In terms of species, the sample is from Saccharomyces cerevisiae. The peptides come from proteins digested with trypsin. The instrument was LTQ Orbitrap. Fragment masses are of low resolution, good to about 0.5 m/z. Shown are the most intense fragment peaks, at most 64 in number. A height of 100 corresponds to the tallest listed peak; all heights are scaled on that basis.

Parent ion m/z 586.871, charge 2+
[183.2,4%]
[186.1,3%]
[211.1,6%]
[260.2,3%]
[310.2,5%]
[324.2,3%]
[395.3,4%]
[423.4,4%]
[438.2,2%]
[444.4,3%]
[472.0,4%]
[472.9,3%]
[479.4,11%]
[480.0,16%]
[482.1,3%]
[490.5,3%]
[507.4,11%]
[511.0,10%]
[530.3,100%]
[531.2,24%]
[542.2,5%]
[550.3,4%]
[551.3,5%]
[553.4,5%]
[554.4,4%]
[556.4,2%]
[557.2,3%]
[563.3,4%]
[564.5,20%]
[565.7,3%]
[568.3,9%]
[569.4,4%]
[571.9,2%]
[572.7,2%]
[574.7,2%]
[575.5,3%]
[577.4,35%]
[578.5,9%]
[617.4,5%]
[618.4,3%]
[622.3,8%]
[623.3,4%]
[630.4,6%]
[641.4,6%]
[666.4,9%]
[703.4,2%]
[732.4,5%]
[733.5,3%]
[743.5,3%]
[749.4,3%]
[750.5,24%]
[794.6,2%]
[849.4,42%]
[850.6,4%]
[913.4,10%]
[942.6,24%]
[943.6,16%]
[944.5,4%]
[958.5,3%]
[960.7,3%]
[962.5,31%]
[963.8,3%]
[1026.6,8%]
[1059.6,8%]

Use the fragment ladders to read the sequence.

Neutral precursor mass: 1171.727 Da, from m/z 586.871 at charge 2+.

y ions read from the C-terminal end; the starting point is water plus a proton (19.018):
y? 507.4: +488.4 = residues left unassigned
y? 622.3: +114.9 = D
y? 750.5: +128.2 = K/Q
y? 849.4: +98.9 = V
y? 962.5: +113.1 = L/I
y? 1059.6: +97.1 = P
Between the last y ion and the whole peptide (MH+): 113.1 = L/I

b series, N-terminal end first, starting from the mass of a proton (1.007):
b2 211.1: +210.1 = a gap consistent with L/I + P
b3 324.2: +113.1 = L/I
b4 423.4: +99.2 = V
b5 551.3: +127.9 = K/Q
b6 666.4: +115.1 = D
b7 794.6: +128.2 = K/Q
From the end of the b ladder to the whole peptide (MH+, less water): 360.1 = residues left unassigned

Result: LPLV(K/Q)D(K/Q)[360.1], incomplete where a mass is shown. L is written for L/I.

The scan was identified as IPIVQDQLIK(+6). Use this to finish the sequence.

360.1 Da is LIK(+6), whose residues add up to 360.283.
Total: 1171.727 Da calculated, 1171.727 Da from the precursor.

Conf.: 99%
Explained peaks:
m/z 530.3: y9^2+
m/z 849.4: y7
m/z 577.4: parent-H2O^2+
m/z 962.5: y8
m/z 750.5: y6
m/z 507.4: y4
m/z 666.4: b6
m/z 622.3: y5
m/z 1059.6: y9
m/z 211.1: b2
m/z 551.3: b5
m/z 732.4: y6-H2O
m/z 850.6: y7 iso1
m/z 183.2: a2
m/z 423.4: b4
m/z 623.3: y5 iso1
m/z 395.3: a4
m/z 324.2: b3
m/z 794.6: b7